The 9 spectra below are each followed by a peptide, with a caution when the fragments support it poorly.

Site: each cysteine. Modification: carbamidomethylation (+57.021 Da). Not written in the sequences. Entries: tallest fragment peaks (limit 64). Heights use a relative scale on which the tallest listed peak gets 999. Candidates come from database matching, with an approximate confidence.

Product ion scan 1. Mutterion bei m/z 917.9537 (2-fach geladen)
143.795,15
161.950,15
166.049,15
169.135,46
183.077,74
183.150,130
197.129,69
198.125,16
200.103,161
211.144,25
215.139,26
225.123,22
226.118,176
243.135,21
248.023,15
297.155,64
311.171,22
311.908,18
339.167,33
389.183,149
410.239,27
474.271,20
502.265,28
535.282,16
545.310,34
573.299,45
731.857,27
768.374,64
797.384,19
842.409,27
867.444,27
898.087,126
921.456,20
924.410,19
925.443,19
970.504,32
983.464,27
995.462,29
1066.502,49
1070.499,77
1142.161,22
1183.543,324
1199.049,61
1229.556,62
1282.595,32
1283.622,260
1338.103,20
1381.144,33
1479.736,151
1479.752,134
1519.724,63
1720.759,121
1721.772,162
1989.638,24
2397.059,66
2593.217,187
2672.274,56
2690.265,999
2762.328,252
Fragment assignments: {"768.374": "y6", "867.444": "y7", "1183.543": "y10", "243.135": "b2", "225.123": "b2-H2O", "339.167": "b3-H2O", "215.139": "a2"}
Likeliest peptide: ELNPVVNSDVFNMQTK (very likely, 90%)

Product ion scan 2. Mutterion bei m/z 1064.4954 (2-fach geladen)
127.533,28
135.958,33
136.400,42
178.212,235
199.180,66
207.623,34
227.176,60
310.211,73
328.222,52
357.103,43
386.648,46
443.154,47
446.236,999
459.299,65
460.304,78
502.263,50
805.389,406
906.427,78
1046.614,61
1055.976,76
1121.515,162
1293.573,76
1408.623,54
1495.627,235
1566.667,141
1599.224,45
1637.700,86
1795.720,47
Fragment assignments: {"446.236": "y4", "805.389": "y7", "906.427": "y8", "1121.515": "y10", "1293.573": "y12", "1495.627": "y14", "1566.667": "y15", "1637.700": "y16", "227.176": "b2", "328.222": "b3", "310.211": "b3-H2O", "199.180": "a2", "1055.976": "p-NH3^2+"}
Likeliest peptide: LLTYAASDGDSQTPFDPSSR (near certain, 99%)

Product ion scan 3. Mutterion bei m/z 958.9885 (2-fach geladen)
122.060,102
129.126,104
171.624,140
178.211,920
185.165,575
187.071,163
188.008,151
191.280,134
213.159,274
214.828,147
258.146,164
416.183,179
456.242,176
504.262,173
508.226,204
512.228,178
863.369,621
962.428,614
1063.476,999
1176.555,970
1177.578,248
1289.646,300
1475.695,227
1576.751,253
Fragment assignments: {"504.262": "y4", "863.369": "y7", "962.428": "y8", "1063.476": "y9", "1176.555": "y10", "1289.646": "y11", "1475.695": "y13", "1576.751": "y14", "213.159": "b2", "258.146": "y2-H2O", "185.165": "a2", "187.071": "int(GE)"}
Likeliest peptide: VLQTGEILTVDEDDLEK (near certain, 99%)

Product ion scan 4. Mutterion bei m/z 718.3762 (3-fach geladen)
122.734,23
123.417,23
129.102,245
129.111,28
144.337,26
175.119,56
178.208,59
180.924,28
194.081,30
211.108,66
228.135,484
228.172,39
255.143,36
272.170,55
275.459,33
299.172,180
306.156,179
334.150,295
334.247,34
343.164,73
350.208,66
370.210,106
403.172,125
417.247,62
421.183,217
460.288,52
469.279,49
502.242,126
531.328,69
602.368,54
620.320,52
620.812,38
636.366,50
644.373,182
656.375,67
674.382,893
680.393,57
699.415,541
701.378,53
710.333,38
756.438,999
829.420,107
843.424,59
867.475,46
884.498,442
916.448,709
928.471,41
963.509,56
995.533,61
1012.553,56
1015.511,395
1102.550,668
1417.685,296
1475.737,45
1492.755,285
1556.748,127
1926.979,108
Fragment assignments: {"175.119": "y1", "460.288": "y4", "531.328": "y5", "602.368": "y6", "699.415": "y7", "350.208": "y7^2+", "756.438": "y8", "884.498": "y9", "1012.553": "y10", "1556.748": "y15", "963.509": "y19^2+", "228.135": "b2", "299.172": "b3", "370.210": "b4", "469.279": "b5", "867.475": "y9-NH3", "995.533": "y10-NH3", "1492.755": "y15-CH4SO", "211.108": "b2-NH3"}
Likeliest peptide: VQAAVKPADNM[Oxidation]QQGPAAATLR (near certain, 99%)

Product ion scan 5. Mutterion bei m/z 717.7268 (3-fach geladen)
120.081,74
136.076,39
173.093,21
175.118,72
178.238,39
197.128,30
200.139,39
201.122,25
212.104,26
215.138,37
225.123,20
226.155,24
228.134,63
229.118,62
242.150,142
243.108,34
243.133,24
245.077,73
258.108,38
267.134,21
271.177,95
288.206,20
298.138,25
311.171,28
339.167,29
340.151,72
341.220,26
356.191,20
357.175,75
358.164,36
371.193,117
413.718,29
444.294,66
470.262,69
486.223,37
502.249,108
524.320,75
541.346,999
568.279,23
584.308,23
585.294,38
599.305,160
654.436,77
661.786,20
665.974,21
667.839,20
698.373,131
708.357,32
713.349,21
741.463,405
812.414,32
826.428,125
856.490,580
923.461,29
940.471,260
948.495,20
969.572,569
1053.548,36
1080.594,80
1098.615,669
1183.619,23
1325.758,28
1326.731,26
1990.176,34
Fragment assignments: {"175.118": "y1", "288.206": "y2", "444.294": "y4", "541.346": "y5", "271.177": "y5^2+", "654.436": "y6", "741.463": "y7", "856.490": "y8", "969.572": "y9", "1098.615": "y10", "242.150": "b2", "371.193": "b3", "470.262": "b4", "599.305": "b5", "698.373": "b6", "826.428": "b7", "940.471": "b8", "524.320": "y5-NH3", "225.123": "b2-NH3", "200.139": "int(VQ-CO)", "201.122": "int(SL)", "215.138": "int(IE-CO)", "228.134": "int(VQ)", "229.118": "int(EV)", "243.108": "int(QN)", "243.133": "int(IE)", "258.108": "int(QE)", "339.167": "int(QEV-H2O)", "340.151": "int(EVE-H2O)", "356.191": "int(QNI)", "357.175": "int(QEV)", "358.164": "int(EVE)", "486.223": "int(QEVE)"}
Likeliest peptide: IQEVEVQNIELDSLPGVIR (near certain, 99%)

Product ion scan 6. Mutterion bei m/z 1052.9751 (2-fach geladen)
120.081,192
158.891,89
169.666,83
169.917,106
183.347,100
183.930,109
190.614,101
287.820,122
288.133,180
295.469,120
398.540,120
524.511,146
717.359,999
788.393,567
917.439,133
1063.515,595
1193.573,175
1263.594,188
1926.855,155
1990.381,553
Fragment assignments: {"717.359": "y6", "788.393": "y7", "1063.515": "y9", "1263.594": "y11", "288.133": "b3-H2O", "120.081": "imm. F"}
Likeliest peptide: ASFCQTFAEFQAPTGEWK (toss-up, 60%)

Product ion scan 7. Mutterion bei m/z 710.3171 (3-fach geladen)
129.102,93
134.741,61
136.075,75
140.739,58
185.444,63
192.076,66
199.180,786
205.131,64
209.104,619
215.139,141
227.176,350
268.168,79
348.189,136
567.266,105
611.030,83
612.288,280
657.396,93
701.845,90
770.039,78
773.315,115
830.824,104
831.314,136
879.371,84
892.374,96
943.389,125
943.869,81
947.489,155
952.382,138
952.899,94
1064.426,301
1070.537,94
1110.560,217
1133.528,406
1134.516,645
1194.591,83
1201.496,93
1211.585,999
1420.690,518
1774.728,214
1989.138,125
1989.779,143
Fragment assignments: {"348.189": "y3", "892.374": "y8", "1064.426": "y10", "1201.496": "y11", "773.315": "y14^2+", "830.824": "y15^2+", "227.176": "b2", "129.102": "y1-H2O", "199.180": "a2"}
Likeliest peptide: IIEIDDQTHGDSNNNDSNK (very likely, 90%)

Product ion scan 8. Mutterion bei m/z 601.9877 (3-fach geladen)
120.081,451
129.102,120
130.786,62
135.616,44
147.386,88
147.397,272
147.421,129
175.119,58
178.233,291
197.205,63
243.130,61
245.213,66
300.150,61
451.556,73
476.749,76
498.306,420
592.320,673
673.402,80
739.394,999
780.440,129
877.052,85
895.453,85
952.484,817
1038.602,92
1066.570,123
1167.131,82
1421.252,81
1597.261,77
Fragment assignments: {"175.119": "y1", "592.320": "y5", "739.394": "y6", "498.306": "b4", "780.440": "b7", "895.453": "b8", "952.484": "b9", "476.749": "b9^2+", "120.081": "b2-NH3^2+"}
Likeliest peptide: VRLEPGQDGLFGFNVR (very likely, 90%)

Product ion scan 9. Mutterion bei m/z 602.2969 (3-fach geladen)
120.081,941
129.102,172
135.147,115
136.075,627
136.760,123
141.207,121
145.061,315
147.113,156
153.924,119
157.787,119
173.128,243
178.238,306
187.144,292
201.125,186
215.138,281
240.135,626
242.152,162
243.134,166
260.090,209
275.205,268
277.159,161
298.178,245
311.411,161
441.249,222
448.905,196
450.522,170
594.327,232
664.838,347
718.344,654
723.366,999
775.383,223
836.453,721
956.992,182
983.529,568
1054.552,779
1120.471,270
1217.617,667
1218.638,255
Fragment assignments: {"147.113": "y1", "275.205": "y2", "594.327": "y5", "723.366": "y6", "836.453": "y7", "983.529": "y8", "1054.552": "y9", "1217.617": "y10", "145.061": "b2", "260.090": "b3", "129.102": "y1-H2O", "664.838": "y11-NH3^2+", "173.128": "int(SL-CO)", "201.125": "int(SL)", "215.138": "int(IE-CO)", "242.152": "int(LQ)", "243.134": "int(IE)", "120.081": "imm. F", "136.075": "imm. Y"}
Likeliest peptide: SGDSLQYAFIEFGDKK (near certain, 99%)

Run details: Species in the dataset: Spodoptera frugiperda and Trichoplusia ni. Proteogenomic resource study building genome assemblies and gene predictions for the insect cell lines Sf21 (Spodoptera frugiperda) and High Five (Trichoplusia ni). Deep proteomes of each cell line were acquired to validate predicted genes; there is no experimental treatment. Digestion: trypsin. Fragment peaks have been charge-reduced to 1+ wherever their charge could be determined.